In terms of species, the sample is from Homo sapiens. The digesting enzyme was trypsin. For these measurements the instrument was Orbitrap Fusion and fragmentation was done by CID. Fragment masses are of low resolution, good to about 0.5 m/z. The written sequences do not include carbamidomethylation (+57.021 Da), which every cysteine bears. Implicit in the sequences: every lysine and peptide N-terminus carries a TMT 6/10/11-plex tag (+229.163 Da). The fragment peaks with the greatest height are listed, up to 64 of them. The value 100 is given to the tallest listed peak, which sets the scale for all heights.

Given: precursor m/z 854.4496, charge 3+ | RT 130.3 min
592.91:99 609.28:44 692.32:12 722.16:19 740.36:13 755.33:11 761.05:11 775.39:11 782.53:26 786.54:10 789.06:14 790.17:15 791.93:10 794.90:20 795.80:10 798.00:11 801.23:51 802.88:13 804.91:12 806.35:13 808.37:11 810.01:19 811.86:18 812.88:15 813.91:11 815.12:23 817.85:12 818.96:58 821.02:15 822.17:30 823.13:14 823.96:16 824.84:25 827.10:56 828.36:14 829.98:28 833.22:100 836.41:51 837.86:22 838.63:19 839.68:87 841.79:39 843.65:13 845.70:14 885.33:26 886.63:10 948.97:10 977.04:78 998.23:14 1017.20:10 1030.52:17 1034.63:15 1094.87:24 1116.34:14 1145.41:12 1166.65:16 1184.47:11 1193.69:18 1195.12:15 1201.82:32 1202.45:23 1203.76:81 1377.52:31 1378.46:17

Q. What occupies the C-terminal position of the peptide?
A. Arginine [R].

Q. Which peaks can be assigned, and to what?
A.
y6	827.10
y7 +K	1184.47
y7^2+	592.91
y10^2+ +TYD	782.53
y13^2+ +LYI	977.04
y14^2+ +D	1034.63
y15^2+ +Y	1116.34
b3 +TYD	609.28
b4 +L	722.16
b5 +Y	885.33
b6 +I	998.23
b9 +TYD	1377.52
b13^2+	1094.87
b14^2+ +T	1145.41
b9 13C	1378.46

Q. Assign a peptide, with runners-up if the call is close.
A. TYDLYITYDKYYQTPR (secure)

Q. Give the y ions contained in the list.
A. y6, y7, y10, y13, y14 and y15.

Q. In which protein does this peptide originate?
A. Ubiquitin-like-conjugating enzyme ATG3 (ATG3, Q9NT62), residues 199 to 214.